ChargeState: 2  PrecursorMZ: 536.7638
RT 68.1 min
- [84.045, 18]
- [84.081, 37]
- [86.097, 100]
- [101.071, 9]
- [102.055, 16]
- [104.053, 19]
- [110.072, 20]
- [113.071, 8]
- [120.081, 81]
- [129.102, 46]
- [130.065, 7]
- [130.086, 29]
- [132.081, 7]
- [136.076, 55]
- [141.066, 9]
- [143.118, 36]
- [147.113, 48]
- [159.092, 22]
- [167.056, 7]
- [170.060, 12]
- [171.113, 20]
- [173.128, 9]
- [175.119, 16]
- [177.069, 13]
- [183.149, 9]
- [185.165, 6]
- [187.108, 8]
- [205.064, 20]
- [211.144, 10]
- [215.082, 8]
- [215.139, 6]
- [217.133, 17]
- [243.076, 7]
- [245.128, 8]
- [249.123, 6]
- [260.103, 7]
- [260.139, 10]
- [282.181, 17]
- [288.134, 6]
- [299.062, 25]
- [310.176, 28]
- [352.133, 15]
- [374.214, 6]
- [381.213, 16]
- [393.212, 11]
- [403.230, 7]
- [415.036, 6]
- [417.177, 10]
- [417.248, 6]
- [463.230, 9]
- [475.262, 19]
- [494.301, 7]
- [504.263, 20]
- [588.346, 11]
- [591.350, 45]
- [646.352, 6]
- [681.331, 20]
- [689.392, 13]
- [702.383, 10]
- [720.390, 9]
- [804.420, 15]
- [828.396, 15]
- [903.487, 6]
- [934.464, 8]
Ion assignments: 86.097: imm L/I; 120.081: imm F; 136.076: imm Y; 147.113: y1; 129.102: y1-H2O; 591.350: y5; 84.081: imm K-NH3; 130.086: y1-NH3; 310.176: y2; 205.064: b2; 504.263: prec-CH4SO^2+; 104.053: imm M; 84.045: imm E-H2O; 282.181: int PLA; 381.213: y3; 102.055: imm E; 352.133: b3; 177.069: a2; 417.177: b4-CH4SO; 211.144: int PL; 702.383: y6-H2O; 141.066: b2-CH4SO; 183.149: int PL-CO; 720.390: y6; 494.301: y4; 288.134: b3-CH4SO
Interpretation: M[+15.9949]GFEPLAYK selected as M+1
Reliability: 90%
Alternatives: FPFSYQGAR [5%]
The fragments do not clearly separate these candidates.
Formula: C50H74N10O14S; Calculated mass: 1070.5107 Da; Explained intensity: 61%; Bonds covered: 7 of 8
Probably mixed in: GIVDTLTAQR (2+), giving 171.113: b2; 175.119: y1; 374.214: y3; 475.262: y4; 588.346: y5; 689.392: y6; 804.420: y7; 903.487: y8

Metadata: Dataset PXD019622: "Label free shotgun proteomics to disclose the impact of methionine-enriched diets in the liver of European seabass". The sample is from Dicentrarchus labrax. The peptides result from digestion with trypsin. Data acquired on Q Exactive.